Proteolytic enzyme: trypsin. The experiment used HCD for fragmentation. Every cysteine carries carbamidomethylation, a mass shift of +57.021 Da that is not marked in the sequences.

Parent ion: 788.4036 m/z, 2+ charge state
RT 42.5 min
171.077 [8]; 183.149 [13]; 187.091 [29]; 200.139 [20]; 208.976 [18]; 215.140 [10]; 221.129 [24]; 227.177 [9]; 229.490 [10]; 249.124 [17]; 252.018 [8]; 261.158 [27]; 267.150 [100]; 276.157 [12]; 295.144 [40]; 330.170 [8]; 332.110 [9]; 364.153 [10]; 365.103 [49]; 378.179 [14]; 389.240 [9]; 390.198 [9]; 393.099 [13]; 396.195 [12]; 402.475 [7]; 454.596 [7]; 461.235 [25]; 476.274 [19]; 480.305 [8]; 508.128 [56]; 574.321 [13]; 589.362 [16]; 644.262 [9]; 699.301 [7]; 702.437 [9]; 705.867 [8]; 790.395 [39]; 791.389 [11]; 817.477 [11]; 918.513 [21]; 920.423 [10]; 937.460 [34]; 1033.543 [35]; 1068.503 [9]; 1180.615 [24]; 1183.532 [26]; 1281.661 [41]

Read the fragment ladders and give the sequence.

Given a precursor m/z of 788.4036 and a charge of 2+, the neutral mass equals 1574.793 Da.

We read the y series from the C-terminus, starting from water plus a proton (19.018):
y2 276.157: +257.139 = perhaps E + K, or R + T (order unknown)
y3 389.240: +113.083 = L/I
y4 476.274: +87.034 = S
y5 589.362: +113.088 = L/I
y6 702.437: +113.075 = L/I
y7 817.477: +115.040 = D
y8 918.513: +101.036 = T
y9 1033.543: +115.030 = D
y10 1180.615: +147.072 = F
y11 1281.661: +101.046 = T
The gap from the last y ion to the whole peptide (MH+) is 294.14, which corresponds to tentatively F + F

The b-ion series, read from the N-terminus, with a start of 1.007 (one proton):
b2 295.144: +294.137 = tentatively F + F
b3 396.195: +101.051 = T

Reading, N- to C-terminus: [294.137 Da]TFDTDLLSL[257.139 Da] (unresolved stretches are given as masses). Any L could be I.

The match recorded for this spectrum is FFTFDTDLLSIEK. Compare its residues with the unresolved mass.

294.137 Da is FF, whose residues add up to 294.137.
257.139 Da is EK, whose residues add up to 257.138.
Its calculated mass is 1574.787 Da, and the precursor gives 1574.793.

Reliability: near certain, 99%
Peaks accounted for:
221.129  internal FT-CO
227.177  internal LL
249.124  internal FT
267.150  a2
276.157  y2
295.144  b2
332.110  internal DTD
364.153  internal TFD
378.179  b3-H2O
389.240  y3
396.195  b3
476.274  y4
589.362  y5
702.437  y6
705.867  y12-H2O²⁺
817.477  y7
918.513  y8
1033.543  y9
1180.615  y10
1281.661  y11